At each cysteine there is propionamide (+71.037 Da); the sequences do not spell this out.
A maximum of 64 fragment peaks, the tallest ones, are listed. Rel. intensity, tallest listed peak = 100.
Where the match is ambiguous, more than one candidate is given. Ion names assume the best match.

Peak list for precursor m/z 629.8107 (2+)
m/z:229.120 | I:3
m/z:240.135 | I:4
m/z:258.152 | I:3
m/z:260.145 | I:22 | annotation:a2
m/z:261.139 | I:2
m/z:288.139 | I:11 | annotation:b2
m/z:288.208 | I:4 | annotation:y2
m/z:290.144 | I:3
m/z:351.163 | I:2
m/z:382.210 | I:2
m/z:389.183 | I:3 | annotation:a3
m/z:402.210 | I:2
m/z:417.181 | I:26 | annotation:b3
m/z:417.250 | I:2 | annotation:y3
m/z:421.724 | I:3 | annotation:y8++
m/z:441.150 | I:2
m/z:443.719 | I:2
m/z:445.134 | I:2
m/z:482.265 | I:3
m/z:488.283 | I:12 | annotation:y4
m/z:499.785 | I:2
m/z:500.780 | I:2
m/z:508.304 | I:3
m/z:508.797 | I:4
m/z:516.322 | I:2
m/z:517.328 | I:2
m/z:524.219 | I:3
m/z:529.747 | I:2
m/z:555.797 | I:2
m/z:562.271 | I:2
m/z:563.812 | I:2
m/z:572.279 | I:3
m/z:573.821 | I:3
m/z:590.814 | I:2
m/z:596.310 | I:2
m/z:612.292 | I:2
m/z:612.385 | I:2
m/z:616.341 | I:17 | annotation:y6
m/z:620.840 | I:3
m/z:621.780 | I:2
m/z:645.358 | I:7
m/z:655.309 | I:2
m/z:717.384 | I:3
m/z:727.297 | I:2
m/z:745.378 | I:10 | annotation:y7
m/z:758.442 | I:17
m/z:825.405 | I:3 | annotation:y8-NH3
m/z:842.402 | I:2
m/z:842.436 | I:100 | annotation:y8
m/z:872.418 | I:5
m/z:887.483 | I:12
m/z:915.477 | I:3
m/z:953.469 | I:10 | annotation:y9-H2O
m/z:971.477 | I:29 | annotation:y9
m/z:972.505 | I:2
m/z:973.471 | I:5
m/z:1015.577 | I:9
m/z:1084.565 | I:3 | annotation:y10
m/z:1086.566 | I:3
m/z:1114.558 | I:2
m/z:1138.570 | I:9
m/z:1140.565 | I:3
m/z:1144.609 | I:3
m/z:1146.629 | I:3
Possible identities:
- CLEPEGAAELR, probability 0.99
Modified residues: only the fixed ones
Monoisotopic mass: 1257.6023 Da
Precursor error: +3.6 ppm
Protein match: Aminopeptidase B (RNPEP, Q9H4A4)
Taxon: Homo sapiens
Measured neutral mass: 1257.607 Da

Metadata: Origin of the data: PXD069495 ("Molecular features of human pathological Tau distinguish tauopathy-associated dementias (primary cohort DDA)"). Origin (species): Homo sapiens. Proteins were subjected to digestion with trypsin. Mass spectrometer used: timsTOF Pro.